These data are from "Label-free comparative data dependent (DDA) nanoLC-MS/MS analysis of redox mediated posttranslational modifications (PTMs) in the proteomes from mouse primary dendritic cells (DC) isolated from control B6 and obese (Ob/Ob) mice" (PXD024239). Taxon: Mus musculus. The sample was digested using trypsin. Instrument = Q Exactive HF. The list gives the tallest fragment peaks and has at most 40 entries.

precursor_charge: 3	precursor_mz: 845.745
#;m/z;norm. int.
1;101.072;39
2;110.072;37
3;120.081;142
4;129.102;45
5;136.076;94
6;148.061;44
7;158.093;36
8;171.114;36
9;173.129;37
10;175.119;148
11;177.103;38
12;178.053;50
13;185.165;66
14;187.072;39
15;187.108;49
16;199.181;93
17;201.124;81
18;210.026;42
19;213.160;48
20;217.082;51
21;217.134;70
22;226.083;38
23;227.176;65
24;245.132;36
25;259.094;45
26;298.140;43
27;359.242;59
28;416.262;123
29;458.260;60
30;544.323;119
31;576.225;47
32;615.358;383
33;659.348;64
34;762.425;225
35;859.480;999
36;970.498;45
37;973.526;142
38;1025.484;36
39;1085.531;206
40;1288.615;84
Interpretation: VSNGADSMSVSLVADENPFAQGALR
Chance of being right: 0.90
Alternatives: none
Modifications: none; Explained intensity: 73%; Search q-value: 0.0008; Measured neutral mass: 2534.213 Da; Residues whose order the peaks leave open: V1-S2, N3-E16, A23-L24
Interpreted peaks: Imm-Q 101.072; Imm-F 120.081; y(1)-NH3 158.093; internal VA 171.114; internal SL-CO 173.129; y(1) 175.119; internal LV-CO 185.165; internal AD 187.072; b(2) 187.108; internal SL 201.124; internal LV 213.160; y(3) 359.242; y(4) 416.262; y(5) 544.323; y(6) 615.358; y(7) 762.425; y(8) 859.480; y(9) 973.526; y(10)-NH3 1085.531